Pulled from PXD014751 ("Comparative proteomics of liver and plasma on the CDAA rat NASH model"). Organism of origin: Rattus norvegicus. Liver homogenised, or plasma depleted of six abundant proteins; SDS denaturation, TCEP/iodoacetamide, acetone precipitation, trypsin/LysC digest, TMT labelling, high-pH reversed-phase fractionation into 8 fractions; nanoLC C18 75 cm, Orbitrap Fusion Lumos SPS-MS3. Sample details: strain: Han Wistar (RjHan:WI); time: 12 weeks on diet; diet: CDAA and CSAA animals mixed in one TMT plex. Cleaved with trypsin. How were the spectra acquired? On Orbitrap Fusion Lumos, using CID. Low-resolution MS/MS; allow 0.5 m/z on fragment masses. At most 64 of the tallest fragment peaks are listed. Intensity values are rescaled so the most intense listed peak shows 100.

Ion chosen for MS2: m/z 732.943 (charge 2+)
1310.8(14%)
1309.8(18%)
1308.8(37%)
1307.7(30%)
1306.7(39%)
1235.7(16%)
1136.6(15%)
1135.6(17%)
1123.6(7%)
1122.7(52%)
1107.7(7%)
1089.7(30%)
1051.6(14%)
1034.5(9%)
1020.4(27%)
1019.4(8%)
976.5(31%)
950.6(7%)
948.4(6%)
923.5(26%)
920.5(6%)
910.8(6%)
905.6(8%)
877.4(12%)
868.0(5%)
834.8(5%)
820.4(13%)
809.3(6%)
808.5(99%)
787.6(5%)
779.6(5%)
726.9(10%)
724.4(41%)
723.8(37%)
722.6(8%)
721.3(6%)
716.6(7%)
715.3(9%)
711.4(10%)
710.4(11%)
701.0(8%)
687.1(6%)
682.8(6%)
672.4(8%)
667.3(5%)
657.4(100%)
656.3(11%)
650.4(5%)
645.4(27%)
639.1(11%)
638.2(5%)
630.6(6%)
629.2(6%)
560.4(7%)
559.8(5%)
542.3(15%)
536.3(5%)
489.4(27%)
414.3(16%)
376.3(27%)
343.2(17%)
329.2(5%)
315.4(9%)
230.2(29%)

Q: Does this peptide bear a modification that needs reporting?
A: Yes. Mods: a TMT 6/10/11-plex tag on the N-terminus and a TMT 6/10/11-plex tag on K9.

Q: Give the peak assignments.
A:
| m/z | ion |
|---|---|
| 376.3 | y(1) |
| 489.4 | y(2) |
| 645.4 | y(4) |
| 808.5 | y(5) |
| 923.5 | y(6) |
| 1051.6 | y(7) |
| 1122.7 | y(8) |
| 343.2 | b(1) |
| 414.3 | b(2) |
| 542.3 | b(3) |
| 657.4 | b(4) |
| 820.4 | b(5) |
| 877.4 | b(6) |
| 976.5 | b(7) |
| 1089.7 | b(8) |
| 905.6 | y(6)-H2O |
| 1034.5 | y(7)-NH3 |
| 948.4 | a(7) |
| 724.4 | precursor-H2O++ |
| 809.3 | y(5) iso1 |
| 1123.6 | y(8) iso1 |

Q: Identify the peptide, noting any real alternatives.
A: [TMT6plex]-IAQDYGVLK[TMT6plex]
Est. probability: 0.99

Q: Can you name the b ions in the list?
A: b1, b2, b3, b4, b5, b6, b7 and b8.

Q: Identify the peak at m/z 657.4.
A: The m/z 657.4 peak is b(4), meaning the first 4 residues (IAQD), charge 1+.

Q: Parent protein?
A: Peroxiredoxin-1 (Prdx1, Q63716), residues 112 to 120; number of other genes with the same peptide: 1.

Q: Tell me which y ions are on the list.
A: y1, y2, y4, y5, y6, y7 and y8.